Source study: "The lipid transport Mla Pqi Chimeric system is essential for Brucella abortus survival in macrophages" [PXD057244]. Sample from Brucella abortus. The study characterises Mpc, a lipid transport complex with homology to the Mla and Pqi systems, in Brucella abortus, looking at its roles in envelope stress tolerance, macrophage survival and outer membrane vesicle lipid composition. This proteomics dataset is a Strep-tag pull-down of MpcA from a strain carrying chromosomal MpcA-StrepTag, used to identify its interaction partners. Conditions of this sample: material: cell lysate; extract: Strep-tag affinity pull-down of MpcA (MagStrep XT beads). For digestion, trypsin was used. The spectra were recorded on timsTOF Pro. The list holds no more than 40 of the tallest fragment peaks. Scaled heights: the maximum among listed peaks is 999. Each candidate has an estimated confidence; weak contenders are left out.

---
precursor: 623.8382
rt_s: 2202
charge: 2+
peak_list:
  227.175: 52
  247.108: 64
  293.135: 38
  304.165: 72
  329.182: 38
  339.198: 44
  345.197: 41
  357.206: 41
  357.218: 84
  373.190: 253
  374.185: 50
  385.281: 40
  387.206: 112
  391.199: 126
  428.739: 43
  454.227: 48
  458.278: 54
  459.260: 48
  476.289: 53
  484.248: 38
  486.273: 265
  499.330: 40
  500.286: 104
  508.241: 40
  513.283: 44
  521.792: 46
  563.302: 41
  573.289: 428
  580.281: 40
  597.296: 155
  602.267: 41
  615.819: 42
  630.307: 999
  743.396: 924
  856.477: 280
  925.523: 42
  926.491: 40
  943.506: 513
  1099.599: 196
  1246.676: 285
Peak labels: y5+ = 573.29 | y6+ +G = 630.31 | y7+ +I = 743.40 | y8+ +I = 856.48 | y8++ = 428.74 | y9+ +S = 943.51 | y10++ +V = 521.79 | y11+ +G = 1099.60 | b3+ +FGV = 304.17 | b4+ +S = 391.20 | y3-H2O+ = 329.18 | y9-NH3+ = 926.49 | y10-NH3++ = 513.28 | b4-H2O+ = 373.19 | b5-H2O+ = 486.27 | int. II = 227.18
Call: FGVSIIGPEAEK - firm, 99%
Elemental formula: C57H91N13O18 | Explained intensity: 73% | From protein: Hydroxyacylglutathione hydrolase (gloB, Q57AW2) | Protein positions: 74-85 | Species: Brucella abortus | Order taken from the database: P8-K12